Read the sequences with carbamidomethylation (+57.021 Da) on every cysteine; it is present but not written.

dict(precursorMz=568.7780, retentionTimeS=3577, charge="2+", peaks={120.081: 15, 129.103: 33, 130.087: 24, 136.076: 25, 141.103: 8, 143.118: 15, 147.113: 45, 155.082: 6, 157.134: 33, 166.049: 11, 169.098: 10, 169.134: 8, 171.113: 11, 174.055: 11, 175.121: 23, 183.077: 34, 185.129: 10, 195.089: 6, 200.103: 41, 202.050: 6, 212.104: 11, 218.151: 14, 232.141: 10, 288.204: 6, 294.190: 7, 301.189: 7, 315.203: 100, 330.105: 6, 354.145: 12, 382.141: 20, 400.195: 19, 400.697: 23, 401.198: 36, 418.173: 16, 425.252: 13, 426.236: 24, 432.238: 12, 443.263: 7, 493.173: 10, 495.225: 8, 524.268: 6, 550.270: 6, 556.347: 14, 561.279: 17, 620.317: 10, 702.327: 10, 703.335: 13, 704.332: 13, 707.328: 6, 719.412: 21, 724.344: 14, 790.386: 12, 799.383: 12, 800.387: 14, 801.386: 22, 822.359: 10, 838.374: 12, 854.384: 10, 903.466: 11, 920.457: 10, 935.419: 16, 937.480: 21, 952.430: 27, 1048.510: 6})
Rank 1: ALNNYEAWR
Estimated probability: 99%
Molecular formula: C51H73N15O15 | Precursor error: +0.3 ppm | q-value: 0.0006 | Observed mass: 1135.541 Da | Order taken from the database: A1-L2, A7-W8
Peaks accounted for: 175.121 is y1, 432.238 is y3, 561.279 is y4, 724.344 is y5, 952.430 is y7, 185.129 is b2, 157.134 is a2, 136.076 is immonium Y

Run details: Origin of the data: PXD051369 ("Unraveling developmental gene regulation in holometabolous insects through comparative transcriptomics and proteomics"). Taxon: Bombyx mori. Experimental condition: material: whole animal; time: pupa, day 3 post-pupation; stage: pupa. Protease: trypsin. MS instrument: Orbitrap Exploris 480 | fragmentation: HCD.